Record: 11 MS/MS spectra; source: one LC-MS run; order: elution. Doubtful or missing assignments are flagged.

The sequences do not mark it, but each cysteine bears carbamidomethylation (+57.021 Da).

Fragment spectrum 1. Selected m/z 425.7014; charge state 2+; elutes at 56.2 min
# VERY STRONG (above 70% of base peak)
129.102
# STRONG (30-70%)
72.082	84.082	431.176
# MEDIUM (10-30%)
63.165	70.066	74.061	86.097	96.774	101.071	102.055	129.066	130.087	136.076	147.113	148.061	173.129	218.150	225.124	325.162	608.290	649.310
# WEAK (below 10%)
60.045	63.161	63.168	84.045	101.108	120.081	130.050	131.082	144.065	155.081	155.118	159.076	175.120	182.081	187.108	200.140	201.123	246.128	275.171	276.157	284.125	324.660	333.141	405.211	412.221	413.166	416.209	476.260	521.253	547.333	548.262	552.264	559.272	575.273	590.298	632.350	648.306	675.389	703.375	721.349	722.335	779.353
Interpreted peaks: nothing assigned
Best hit: none found
Measured neutral mass: 849.388 Da

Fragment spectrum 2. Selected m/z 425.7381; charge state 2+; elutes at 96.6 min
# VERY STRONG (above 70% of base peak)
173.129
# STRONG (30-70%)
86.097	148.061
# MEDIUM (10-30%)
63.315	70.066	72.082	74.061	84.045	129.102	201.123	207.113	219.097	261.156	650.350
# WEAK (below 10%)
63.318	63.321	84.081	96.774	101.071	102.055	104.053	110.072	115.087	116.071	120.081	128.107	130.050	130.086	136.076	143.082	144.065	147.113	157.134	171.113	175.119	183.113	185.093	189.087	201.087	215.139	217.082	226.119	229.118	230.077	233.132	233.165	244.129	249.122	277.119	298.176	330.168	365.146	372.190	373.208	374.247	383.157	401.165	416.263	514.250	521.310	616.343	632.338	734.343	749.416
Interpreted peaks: nothing assigned
Best hit: unidentified
Measured neutral mass: 849.462 Da

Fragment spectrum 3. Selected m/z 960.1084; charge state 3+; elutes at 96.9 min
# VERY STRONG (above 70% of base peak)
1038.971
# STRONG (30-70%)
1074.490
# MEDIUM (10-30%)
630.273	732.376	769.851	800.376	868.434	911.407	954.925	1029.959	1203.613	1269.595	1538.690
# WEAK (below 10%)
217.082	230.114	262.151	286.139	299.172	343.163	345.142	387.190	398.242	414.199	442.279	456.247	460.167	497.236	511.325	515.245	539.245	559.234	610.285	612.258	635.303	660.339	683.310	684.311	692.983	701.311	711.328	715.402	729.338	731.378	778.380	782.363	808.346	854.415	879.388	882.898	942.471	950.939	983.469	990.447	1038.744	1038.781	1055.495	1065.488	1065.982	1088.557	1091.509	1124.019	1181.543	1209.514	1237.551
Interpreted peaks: nothing assigned
Best hit: not identified
Measured neutral mass: 2877.303 Da

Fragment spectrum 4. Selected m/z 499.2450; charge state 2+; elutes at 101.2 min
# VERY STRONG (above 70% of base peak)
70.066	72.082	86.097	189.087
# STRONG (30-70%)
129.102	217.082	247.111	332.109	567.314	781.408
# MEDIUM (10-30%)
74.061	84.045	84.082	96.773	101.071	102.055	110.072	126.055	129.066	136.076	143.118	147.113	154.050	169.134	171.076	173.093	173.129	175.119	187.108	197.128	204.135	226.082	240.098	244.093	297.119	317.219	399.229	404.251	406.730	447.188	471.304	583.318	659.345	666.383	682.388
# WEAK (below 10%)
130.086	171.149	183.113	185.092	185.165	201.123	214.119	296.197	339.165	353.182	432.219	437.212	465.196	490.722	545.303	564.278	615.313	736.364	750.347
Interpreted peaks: nothing assigned
Best hit: unidentified
Measured neutral mass: 996.475 Da

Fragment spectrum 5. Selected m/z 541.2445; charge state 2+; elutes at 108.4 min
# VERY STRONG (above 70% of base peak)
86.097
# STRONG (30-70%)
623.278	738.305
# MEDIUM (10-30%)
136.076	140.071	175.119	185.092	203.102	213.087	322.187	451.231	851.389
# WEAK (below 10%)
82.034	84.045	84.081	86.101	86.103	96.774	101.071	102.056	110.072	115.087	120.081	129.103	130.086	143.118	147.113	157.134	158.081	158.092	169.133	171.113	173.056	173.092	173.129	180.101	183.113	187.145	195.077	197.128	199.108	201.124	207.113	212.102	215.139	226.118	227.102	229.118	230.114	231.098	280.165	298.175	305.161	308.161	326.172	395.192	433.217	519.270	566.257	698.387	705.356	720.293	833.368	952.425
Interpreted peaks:
86.097 → immonium L/I
738.305 → y6
623.278 → y5
851.389 → y7
213.087 → b2-H2O
175.119 → y1
322.187 → y2
451.231 → y3
203.102 → a2
229.118 → int ID
201.124 → int ID-CO
720.293 → y6-H2O
120.081 → immonium F
187.145 → int TI-CO
231.098 → b2
566.257 → y4
102.056 → a1
84.045 → immonium E-H2O
326.172 → b3-H2O
305.161 → y2-NH3
197.128 → int TI-H2O
215.139 → int TI
433.217 → y3-H2O
158.092 → y1-NH3
173.056 → int DG
Best hit: ETIDGDEFR (0.99)
Measured neutral mass: 1080.474 Da

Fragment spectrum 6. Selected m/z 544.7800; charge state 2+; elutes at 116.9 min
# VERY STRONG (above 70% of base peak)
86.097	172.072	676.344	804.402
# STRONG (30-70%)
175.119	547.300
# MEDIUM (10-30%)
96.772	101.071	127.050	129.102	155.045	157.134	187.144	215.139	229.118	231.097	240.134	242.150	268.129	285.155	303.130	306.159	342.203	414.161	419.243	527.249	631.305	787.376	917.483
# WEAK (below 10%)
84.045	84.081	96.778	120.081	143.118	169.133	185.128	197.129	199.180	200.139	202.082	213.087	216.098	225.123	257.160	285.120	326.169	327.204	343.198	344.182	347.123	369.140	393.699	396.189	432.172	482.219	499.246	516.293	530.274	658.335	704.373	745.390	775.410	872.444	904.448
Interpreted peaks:
86.097 → immonium L/I
676.344 → y5
172.072 → b2
804.402 → y6
175.119 → y1
547.300 → y4
285.155 → b3
306.159 → y2
101.071 → immonium Q
787.376 → y6-NH3
917.483 → y7
242.150 → int LQ
155.045 → b2-NH3
419.243 → y3
268.129 → b3-NH3
393.699 → y6-H2O++
84.045 → immonium E-H2O
257.160 → a3
396.189 → b4-NH3
658.335 → y5-H2O
530.274 → y4-NH3
Best hit: GNLQEQLMR (0.99)
Measured neutral mass: 1087.545 Da

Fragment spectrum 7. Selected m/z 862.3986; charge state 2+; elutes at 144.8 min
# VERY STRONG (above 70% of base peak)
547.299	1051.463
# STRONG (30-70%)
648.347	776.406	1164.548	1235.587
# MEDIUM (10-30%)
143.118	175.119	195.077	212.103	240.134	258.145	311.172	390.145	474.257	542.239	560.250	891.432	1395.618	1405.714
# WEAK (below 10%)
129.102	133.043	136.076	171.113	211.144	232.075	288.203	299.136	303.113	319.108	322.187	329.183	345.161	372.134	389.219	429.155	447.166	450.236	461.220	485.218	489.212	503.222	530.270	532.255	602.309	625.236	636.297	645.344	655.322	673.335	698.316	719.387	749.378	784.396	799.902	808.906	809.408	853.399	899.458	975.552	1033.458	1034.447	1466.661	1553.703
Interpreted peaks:
1051.463 → y9
547.299 → y4
1164.548 → y10
1235.587 → y11
776.406 → y7
648.347 → y5
891.432 → y8
1395.618 → y12
560.250 → b6
311.172 → b4-H2O
542.239 → b6-H2O
240.134 → b3-H2O
175.119 → y1
143.118 → a2
390.145 → int SACA
258.145 → b3
171.113 → b2
232.075 → int AC
719.387 → y6
673.335 → b7
532.255 → a6
329.183 → b4
133.043 → immonium C(cam)
322.187 → y2
319.108 → int SAC
345.161 → int CAI
303.113 → int ACA
1033.458 → y9-H2O
530.270 → y4-NH3
655.322 → b7-H2O
853.399 → parent-H2O++
489.212 → b5
645.344 → a7
461.220 → a5
1466.661 → y13
698.316 → y12++
1034.447 → y9-NH3
Best hit: GISACAICDGATPQFR (0.99)
Measured neutral mass: 1722.783 Da

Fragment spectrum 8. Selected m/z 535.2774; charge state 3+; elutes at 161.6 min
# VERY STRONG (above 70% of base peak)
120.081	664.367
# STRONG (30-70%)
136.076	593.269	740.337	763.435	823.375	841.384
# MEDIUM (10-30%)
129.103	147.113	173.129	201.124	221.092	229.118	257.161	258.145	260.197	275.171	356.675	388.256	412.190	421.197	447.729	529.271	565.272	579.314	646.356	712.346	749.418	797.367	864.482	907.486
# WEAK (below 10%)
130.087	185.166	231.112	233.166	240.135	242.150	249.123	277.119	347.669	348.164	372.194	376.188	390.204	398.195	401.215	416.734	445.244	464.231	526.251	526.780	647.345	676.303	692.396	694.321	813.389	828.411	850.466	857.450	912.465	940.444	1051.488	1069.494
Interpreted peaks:
120.081 → immonium F
664.367 → y5
593.269 → b5
763.435 → y6
740.337 → b6
136.076 → immonium Y
823.375 → b7-H2O
841.384 → b7
258.145 → y2-NH3
173.129 → int TV-CO
129.103 → y1-H2O
275.171 → y2
864.482 → y7
147.113 → y1
388.256 → y3
201.124 → int TV
421.197 → b7++
646.356 → y5-H2O
712.346 → a6
229.118 → int VE
257.161 → y2-H2O
529.271 → parent-H2O+++
565.272 → a5
412.190 → b7-H2O++
130.087 → y1-NH3
277.119 → int EF
813.389 → a7
242.150 → int LQ
249.123 → int FT
231.112 → int FT-H2O
647.345 → y5-NH3
376.188 → int VEF
1069.494 → b9
1051.488 → b9-H2O
390.204 → int EFL
526.251 → b9-H2O++
372.194 → int EFL-H2O
Best hit: YRGSEFTVEFLQK (0.99)
Measured neutral mass: 1602.810 Da

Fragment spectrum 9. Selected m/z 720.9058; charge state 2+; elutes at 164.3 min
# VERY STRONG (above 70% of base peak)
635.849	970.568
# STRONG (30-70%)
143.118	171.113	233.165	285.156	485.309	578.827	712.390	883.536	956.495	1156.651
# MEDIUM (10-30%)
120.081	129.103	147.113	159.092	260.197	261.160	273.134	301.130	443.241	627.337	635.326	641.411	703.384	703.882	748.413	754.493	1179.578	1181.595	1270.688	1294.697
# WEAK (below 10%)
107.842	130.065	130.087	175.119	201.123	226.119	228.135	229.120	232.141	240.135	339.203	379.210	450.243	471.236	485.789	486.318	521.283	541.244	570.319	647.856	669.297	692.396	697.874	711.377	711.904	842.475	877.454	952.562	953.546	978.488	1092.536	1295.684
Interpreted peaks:
970.568 → y8
635.849 → y10++
285.156 → b3
143.118 → a2
712.390 → parent-NH3++
1156.651 → y9
485.309 → y4
883.536 → y7
171.113 → b2
578.827 → y9++
956.495 → b8
754.493 → y6
273.134 → int NW-CO
147.113 → y1
641.411 → y5
159.092 → immonium W
443.241 → a4
1270.688 → y10
129.103 → y1-H2O
260.197 → y2
627.337 → y10-NH3++
301.130 → int NW
1294.697 → b11
471.236 → b4
130.087 → y1-NH3
226.119 → int PQ
953.546 → y8-NH3
952.562 → y8-H2O
692.396 → y11++
570.319 → y9-NH3++
228.135 → int LN
339.203 → int PQL
541.244 → b5-NH3
485.789 → y8++
669.297 → b6-H2O
Best hit: GLNWSELRPQLK (0.99)
Measured neutral mass: 1439.797 Da

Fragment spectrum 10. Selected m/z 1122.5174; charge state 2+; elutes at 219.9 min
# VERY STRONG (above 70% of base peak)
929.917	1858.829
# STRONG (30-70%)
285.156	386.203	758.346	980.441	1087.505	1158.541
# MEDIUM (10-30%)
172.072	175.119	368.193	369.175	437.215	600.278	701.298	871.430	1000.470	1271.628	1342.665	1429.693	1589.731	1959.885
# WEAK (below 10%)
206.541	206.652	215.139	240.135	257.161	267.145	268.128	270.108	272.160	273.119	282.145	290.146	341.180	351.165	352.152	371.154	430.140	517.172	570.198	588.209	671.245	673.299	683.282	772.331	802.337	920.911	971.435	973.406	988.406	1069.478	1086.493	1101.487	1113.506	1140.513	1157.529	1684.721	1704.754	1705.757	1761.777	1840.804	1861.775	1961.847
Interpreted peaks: nothing assigned
Best hit: no reliable match
Measured neutral mass: 2243.020 Da

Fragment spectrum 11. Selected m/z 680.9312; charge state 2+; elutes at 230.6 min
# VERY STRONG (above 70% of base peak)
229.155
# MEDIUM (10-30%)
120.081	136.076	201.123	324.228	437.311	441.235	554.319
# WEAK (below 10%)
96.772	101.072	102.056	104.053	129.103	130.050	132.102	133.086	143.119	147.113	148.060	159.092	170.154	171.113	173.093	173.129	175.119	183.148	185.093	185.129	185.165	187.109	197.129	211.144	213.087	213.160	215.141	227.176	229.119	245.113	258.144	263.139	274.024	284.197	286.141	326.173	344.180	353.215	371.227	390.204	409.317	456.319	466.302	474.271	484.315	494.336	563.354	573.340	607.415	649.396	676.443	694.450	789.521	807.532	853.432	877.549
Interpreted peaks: nothing assigned
Best hit: no peptide assigned
Measured neutral mass: 1359.848 Da

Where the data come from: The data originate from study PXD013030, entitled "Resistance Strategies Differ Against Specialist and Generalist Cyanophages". The study examines how naturally resistant marine Synechococcus cyanobacteria resist infection by specialist and generalist cyanophages, and whether resistance acts outside the cell (blocking entry) or inside it (arrest during infection). Proteomics was run on cyanobacterial cultures infected with cyanophages, plus an uninfected culture. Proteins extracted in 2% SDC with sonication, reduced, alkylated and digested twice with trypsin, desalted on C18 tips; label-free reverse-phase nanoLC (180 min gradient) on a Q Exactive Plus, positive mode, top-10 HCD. Sample details: organism: Synechococcus; treatment: cyanophage infection. The proteins underwent trypsin digestion. Fragmentation technique: HCD.